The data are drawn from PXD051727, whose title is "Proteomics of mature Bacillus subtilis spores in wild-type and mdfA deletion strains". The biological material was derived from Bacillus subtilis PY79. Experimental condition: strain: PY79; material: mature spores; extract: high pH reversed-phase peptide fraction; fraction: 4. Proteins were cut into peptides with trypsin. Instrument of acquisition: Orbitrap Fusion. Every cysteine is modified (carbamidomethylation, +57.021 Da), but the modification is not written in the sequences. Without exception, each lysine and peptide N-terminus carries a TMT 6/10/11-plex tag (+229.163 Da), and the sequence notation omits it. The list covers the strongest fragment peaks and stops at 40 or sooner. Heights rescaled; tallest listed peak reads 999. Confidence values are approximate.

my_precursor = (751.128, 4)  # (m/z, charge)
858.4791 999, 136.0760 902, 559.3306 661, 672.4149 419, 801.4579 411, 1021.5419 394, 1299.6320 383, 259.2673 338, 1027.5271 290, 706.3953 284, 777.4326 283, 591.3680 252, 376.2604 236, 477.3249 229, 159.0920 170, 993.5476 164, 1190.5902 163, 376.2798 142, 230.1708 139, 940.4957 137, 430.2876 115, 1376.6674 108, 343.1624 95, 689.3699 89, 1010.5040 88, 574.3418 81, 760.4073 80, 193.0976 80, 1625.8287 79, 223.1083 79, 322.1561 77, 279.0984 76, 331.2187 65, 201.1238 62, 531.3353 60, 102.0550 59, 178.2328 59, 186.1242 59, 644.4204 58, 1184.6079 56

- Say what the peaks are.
  376.2798 [y1 +K], 477.3249 [y2 +T], 591.3680 [y3 +N], 706.3953 [y4 +D], 777.4326 [y5 +A], 940.4957 [y6 +Y], 1027.5271 [y7 +S], 1190.5902 [y8 +Y], 1376.6674 [y9 +W], 331.2187 [b1 +T], 430.2876 [b2 +V], 559.3306 [b3 +E], 672.4149 [b4 +I], 801.4579 [b5 +E], 858.4791 [b6 +G], 1021.5419 [b7 +Y], 1184.6079 [b8 +Y], 1299.6320 [b9 +D], 1625.8287 [b12 +INV], 574.3418 [y3-17], 689.3699 [y4-17], 760.4073 [y5-17], 1010.5040 [y7-17], 531.3353 [a3], 644.4204 [a4], 993.5476 [a7], 279.0984 [internal-YD], 343.1624 [internal-DIN], 102.0550 [E immonium], 136.0760 [Y immonium], 159.0920 [W immonium], 230.1708 [tag ion]

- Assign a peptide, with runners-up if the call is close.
  TVEIEGYYDINVWYSYADNTK (confidence 99%)